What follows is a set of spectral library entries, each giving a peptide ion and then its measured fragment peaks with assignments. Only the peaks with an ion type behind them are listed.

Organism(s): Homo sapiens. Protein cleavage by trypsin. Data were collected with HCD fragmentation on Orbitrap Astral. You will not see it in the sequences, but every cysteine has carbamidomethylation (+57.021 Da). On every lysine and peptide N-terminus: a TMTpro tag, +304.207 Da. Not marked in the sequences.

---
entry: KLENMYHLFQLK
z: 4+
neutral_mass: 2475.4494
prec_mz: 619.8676
mz: [110.071, 120.080, 136.075, 451.322, 508.950, 546.645, 547.349, 564.406, 612.863, 638.355, 674.446, 692.465, 694.394, 762.938, 819.464, 952.616]
i: [100, 51, 78, 82, 24, 11, 36, 13, 67, 38, 11, 16, 86, 11, 12, 17]
annotation: ["imm H", "imm F", "imm Y", "y1", "b7 3+", "b8 3+", "b4 2+", "y2", "b5 2+", "b10 3+", "y3-H2O", "y3", "b6 2+", "b7 2+", "b8 2+", "y5"]
Certainty: confident

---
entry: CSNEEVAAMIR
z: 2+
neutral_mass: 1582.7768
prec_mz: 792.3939
mz: [158.094, 175.119, 271.177, 288.203, 305.216, 316.169, 373.135, 402.216, 419.242, 465.243, 490.283, 561.313, 660.383, 767.370, 789.427, 795.368, 924.414, 1023.467, 1032.512, 1094.516, 1119.543, 1165.544, 1279.581]
i: [12, 100, 22, 20, 12, 10, 15, 19, 11, 24, 12, 10, 33, 13, 12, 14, 46, 11, 11, 26, 31, 38, 11]
annotation: ["y1-NH3", "y1", "y2-NH3", "y2", "cleaved tag", "int AMI", "int NEE", "y3-NH3", "y3", "b1", "y4", "y5", "y6", "a4", "y7", "b4", "b5", "b6", "y9", "b7", "y10", "b8", "b9-NH3"]
Certainty: confident

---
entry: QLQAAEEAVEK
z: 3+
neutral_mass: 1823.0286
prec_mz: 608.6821
mz: [115.086, 143.083, 173.092, 201.086, 241.080, 242.151, 259.092, 272.125, 305.216, 312.121, 330.129, 340.222, 405.278, 433.272, 451.320, 546.354, 562.351, 580.362, 602.680, 674.414, 679.430, 745.450, 750.463, 816.489, 945.540, 1074.574, 1145.623]
i: [15, 10, 16, 29, 8, 10, 30, 10, 14, 11, 29, 9, 8, 66, 84, 38, 22, 100, 9, 56, 52, 50, 16, 43, 29, 10, 9]
annotation: ["int AA-CO", "int AA", "int AE-CO", "int AE", "int EE-H2O", "int LQ", "int EE", "int AAE", "cleaved tag", "int AEE-H2O", "int AEE", "y3 2+", "a1", "b1", "y1", "b2", "y2-H2O", "y2", "parent-H2O 3+", "b3", "y3", "b4", "y4", "b5", "b6", "b7", "b8"]
Certainty: confident